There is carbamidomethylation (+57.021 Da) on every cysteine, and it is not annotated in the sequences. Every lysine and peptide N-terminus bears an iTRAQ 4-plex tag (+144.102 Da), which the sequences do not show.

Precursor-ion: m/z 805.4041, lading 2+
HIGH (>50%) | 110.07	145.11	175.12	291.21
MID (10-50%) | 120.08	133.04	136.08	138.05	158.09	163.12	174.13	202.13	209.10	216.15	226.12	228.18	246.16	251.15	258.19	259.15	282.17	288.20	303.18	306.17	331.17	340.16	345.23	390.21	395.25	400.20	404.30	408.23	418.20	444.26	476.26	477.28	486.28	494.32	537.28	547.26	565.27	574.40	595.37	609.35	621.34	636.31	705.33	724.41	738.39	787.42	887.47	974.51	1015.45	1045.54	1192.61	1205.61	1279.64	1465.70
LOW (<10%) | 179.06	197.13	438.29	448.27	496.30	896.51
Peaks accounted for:
y1: 175.12
y2: 288.20
y4: 496.30
y5: 595.37
y6: 724.41
y7: 887.47
y8: 974.51
y9: 1045.54
y10: 1192.61
y11: 1279.64
b1: 202.13
b2: 331.17
b3: 418.20
b4: 565.27
b5: 636.31
b8: 1015.45
y1-NH3: 158.09
y3-NH3: 408.23
b3-H2O: 400.20
b4-H2O: 547.26
b6-H2O: 705.33
a1: 174.13
a2: 303.18
a3: 390.21
a4: 537.28
AH internal: 209.10
HL internal: 251.15
H immonium: 110.07
F immonium: 120.08
Y immonium: 136.08
cleaved tag: 145.11
Candidate: GESFASYEVAHLR (confidence 99%)
Modified residues: only the fixed ones
Calculated mass: 1608.8018 Da
Mass error: -5.1 ppm
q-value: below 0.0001
From protein: Coiled-coil domain-containing protein 63 (Ccdc63, Q8CDV6)
Position in protein: 294-306
Taxon: Mus musculus

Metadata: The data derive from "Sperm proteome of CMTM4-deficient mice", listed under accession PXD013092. The biological material was derived from Mus musculus. Sample details: material: sperm; itraq mix: Cmtm4 knockout and wild type. The proteins underwent trypsin digestion. The instrument was Q Exactive.